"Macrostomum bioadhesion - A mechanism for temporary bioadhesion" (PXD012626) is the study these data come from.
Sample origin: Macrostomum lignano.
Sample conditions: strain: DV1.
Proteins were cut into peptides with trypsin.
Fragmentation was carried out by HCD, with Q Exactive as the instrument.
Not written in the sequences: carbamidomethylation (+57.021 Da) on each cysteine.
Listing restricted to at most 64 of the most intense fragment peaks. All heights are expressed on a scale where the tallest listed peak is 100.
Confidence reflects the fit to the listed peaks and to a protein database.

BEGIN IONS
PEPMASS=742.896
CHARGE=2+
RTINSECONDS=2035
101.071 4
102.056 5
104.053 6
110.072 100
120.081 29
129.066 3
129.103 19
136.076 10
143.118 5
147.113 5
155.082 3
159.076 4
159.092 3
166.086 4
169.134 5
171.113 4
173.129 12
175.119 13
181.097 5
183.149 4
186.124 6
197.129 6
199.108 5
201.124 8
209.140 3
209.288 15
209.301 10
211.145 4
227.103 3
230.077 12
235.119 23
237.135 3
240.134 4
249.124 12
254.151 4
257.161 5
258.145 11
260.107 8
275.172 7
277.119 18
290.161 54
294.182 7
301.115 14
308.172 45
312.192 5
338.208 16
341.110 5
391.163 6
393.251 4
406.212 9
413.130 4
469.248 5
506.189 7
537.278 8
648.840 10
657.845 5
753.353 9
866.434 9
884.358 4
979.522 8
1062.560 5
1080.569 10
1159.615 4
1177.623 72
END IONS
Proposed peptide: GIHPTIISESFQR (confident)
Modified residues: none | Elemental formula: C66H105N19O20 | Monoisotopic mass: 1483.7783 Da | Matched intensity: 63% | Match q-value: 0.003 | Neutral mass: 1483.777 Da | Stretches of unproven order: G1-I2, S8-E9, S10-Q12
Annotated peaks: 101.07 = immonium Q | 102.06 = immonium E | 110.07 = immonium H | 120.08 = immonium F | 143.12 = a2 | 171.11 = b2 | 173.13 = int IS-CO | 175.12 = y1 | 181.10 = int PT-H2O | 199.11 = int PT | 201.12 = int IS | 235.12 = int HP | 290.16 = b3-H2O | 294.18 = int PTI-H2O | 308.17 = b3 | 312.19 = int PTI | 537.28 = y4 | 648.84 = y11-H2O 2+ | 657.85 = y11 2+ | 753.35 = y6 | 866.43 = y7 | 979.52 = y8 | 1062.56 = y9-H2O | 1080.57 = y9 | 1159.62 = y10-H2O | 1177.62 = y10